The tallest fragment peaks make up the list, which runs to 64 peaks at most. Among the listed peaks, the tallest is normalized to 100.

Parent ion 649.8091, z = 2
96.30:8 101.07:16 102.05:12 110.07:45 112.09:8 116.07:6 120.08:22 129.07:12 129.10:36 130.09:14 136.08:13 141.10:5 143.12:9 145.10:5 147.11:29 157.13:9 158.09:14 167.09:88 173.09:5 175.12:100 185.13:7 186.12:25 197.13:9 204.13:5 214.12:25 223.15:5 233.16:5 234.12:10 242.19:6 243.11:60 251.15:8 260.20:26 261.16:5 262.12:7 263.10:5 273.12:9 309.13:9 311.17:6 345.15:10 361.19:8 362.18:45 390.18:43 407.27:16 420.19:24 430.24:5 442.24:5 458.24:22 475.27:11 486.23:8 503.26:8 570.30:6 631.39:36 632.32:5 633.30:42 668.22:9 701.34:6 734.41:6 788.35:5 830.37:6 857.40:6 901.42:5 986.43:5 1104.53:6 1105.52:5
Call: [Carbamidomethyl]-HNEDDPIFVR
Match probability: 30%
Alternatives: H[Carbamidomethyl]NEDDPIFVR - 10%; other - 60%
Measured neutral mass: 1297.604 Da
Fragment annotation (top candidate):
102.05,immonium E
110.07,immonium H
112.09,immonium R-NH3
120.08,immonium F
158.09,y1-NH3
167.09,a1
175.12,y1
309.13,b2
631.39,y5
668.22,b5
1104.53,y9

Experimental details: The specimen is from Escherichia coli. Proteins were subjected to digestion with trypsin. For these measurements the instrument was Q Exactive and fragmentation was done by HCD.